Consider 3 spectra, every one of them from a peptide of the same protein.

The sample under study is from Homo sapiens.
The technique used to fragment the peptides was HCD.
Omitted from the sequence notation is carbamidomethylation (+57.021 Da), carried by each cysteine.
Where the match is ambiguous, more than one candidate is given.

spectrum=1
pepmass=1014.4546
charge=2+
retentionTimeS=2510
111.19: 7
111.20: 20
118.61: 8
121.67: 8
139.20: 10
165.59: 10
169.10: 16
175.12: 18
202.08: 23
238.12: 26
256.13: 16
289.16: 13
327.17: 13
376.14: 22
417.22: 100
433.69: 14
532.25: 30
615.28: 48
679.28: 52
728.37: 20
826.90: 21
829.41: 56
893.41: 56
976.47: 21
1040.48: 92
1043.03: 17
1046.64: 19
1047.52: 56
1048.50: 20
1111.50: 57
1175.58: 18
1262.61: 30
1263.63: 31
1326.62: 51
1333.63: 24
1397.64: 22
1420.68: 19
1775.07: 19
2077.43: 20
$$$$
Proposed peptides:
- SSNSPASASQAFTIM[+15.9949]DQNR - 99%
Annotated peaks: {"y1+": 175.12, "y2+": 289.16, "y3+": 417.22, "y4+": 532.25, "y5+": 679.28, "y7+": 893.41, "y8+": 1040.48, "y9+": 1111.50, "y11+": 1326.62, "y12+": 1397.64, "y15++": 826.90, "b4+": 376.14, "y5-CH4SO+": 615.28, "y6-CH4SO+": 728.37, "y7-CH4SO+": 829.41, "y9-CH4SO+": 1047.52, "y10-CH4SO+": 1175.58, "y11-CH4SO+": 1262.61, "y13-CH4SO+": 1420.68, "int(PA)": 169.10, "int(SN)": 202.08, "int(SPA-H2O)": 238.12, "int(SPA)": 256.13, "int(PASA)": 327.17}

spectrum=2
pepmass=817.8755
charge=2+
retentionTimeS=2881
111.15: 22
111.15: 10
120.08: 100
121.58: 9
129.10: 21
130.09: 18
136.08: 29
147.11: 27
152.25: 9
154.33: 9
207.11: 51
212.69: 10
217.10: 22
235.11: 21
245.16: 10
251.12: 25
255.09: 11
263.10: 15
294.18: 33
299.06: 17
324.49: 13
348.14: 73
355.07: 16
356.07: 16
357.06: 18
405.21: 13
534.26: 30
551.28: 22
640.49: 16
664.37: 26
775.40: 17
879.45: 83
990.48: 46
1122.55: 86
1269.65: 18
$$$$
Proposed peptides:
- FSMFDQSQIQEFK - 99%
Annotated peaks: {"y1+": 147.11, "y2+": 294.18, "y4+": 551.28, "y5+": 664.37, "y7+": 879.45, "y9+": 1122.55, "b2+": 235.11, "y1-H2O+": 129.10, "y1-NH3+": 130.09, "y3-H2O+": 405.21, "y4-NH3+": 534.26, "y6-NH3+": 775.40, "y8-NH3+": 990.48, "b2-H2O+": 217.10, "b3-H2O+": 348.14, "a2+": 207.11, "int(FD)": 263.10, "imm F": 120.08}

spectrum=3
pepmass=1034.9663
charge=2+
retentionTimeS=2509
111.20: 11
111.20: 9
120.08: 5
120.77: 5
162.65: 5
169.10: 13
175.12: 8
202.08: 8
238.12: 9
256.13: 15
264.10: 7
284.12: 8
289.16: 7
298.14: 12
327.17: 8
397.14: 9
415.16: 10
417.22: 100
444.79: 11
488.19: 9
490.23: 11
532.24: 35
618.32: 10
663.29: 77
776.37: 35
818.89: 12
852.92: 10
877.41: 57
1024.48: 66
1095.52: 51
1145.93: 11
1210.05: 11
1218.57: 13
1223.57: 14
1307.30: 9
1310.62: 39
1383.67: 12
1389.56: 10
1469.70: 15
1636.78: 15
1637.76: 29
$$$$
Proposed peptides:
- GSSNSPASASQAFTIMDQNR - 99%
Annotated peaks: {"y1+": 175.12, "y2+": 289.16, "y3+": 417.22, "y4+": 532.24, "y5+": 663.29, "y6+": 776.37, "y7+": 877.41, "y8+": 1024.48, "y9+": 1095.52, "y10+": 1223.57, "y11+": 1310.62, "y15+": 1636.78, "y15++": 818.89, "b5-H2O+": 415.16, "int(PA)": 169.10, "int(SN)": 202.08, "int(SPA-H2O)": 238.12, "int(SPA)": 256.13, "int(PASA)": 327.17, "imm F": 120.08}

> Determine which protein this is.
Myosin regulatory light chain 10 (MYL10, Q9BUA6).

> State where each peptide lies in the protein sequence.
FSMFDQSQIQEFK (44-56), GSSNSPASASQAFTIMDQNR (81-100), SSNSPASASQAFTIMDQNR (82-100).

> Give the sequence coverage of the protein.
Coverage = 33/226 residues = 15%.